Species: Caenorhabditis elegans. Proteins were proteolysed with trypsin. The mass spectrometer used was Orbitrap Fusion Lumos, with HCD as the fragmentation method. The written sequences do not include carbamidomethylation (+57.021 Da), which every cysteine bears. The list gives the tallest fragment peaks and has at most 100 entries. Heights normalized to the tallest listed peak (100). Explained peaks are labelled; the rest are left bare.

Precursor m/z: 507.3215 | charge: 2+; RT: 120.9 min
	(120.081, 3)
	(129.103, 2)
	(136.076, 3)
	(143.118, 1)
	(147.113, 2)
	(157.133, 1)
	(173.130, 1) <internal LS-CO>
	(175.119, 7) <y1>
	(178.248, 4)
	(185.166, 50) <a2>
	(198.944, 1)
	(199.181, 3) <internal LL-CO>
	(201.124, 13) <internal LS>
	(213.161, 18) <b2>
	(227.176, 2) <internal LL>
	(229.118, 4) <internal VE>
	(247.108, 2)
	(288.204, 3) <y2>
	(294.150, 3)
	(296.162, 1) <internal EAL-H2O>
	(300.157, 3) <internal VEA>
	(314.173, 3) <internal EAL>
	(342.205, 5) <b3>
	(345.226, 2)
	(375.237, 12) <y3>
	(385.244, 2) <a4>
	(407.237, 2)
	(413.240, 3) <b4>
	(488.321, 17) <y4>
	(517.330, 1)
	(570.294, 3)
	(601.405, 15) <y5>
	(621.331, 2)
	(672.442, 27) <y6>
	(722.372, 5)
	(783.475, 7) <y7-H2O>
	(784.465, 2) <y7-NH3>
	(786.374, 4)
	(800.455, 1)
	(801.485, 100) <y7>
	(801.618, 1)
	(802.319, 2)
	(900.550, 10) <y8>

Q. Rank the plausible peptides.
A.
* LVEALLSIR, 99%